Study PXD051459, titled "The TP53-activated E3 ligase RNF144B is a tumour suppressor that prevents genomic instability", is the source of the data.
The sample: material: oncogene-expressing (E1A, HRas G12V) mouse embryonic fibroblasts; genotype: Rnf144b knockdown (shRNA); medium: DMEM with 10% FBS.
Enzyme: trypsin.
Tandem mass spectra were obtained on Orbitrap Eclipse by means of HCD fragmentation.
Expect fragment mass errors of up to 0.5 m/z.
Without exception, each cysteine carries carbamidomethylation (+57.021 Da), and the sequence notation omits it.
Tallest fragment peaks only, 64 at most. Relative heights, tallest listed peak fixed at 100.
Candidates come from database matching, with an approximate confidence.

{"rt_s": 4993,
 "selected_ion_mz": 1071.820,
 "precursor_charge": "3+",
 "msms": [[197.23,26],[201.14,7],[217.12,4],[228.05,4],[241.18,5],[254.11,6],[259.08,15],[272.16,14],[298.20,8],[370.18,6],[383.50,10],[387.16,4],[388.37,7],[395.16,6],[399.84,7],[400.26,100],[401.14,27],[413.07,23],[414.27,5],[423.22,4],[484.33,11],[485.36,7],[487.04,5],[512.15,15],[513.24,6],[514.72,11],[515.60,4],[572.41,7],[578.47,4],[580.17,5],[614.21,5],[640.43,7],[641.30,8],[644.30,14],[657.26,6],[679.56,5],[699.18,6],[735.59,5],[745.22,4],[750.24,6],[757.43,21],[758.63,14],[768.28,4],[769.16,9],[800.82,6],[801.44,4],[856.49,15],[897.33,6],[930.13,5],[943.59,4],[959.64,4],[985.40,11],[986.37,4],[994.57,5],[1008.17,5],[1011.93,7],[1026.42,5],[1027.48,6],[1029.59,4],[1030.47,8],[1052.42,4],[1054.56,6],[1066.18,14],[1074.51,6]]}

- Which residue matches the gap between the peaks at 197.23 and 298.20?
  The match is threonine (T): gap 100.97, residue mass 101.05.

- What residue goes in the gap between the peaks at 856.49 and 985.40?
  For a gap of 128.91, the match is glutamate (E), with residue mass 129.04.

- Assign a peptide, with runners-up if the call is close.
  PVTDVQQEEEAEEELEDEEEVIEDPRK, high, 99%

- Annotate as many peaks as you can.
  197.23 = b2, 298.20 = b3, 395.16 = b4-H2O, 400.26 = y3, 401.14 = y3 13C, 413.07 = b4, 484.33 = a5 or y8-H2O^2+, 512.15 = b5, 513.24 = b5 13C, 640.43 = b6, 644.30 = y5, 757.43 = y6, 768.28 = b7, 856.49 = y7, 897.33 = b8, 930.13 = y15^2+, 985.40 = y8, 986.37 = y8 13C, 994.57 = y16^2+, 1026.42 = b9, 1066.18 = precursor-H2O^3+

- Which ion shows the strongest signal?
  Peak at m/z 400.26, assigned y3: the last 3 residues (PRK), charge 1+.

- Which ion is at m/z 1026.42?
  The ion at m/z 1026.42 is b9, corresponding to the first 9 residues (PVTDVQQEE), charge 1+.

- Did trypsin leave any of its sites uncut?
  Count: 1. Location: after R26.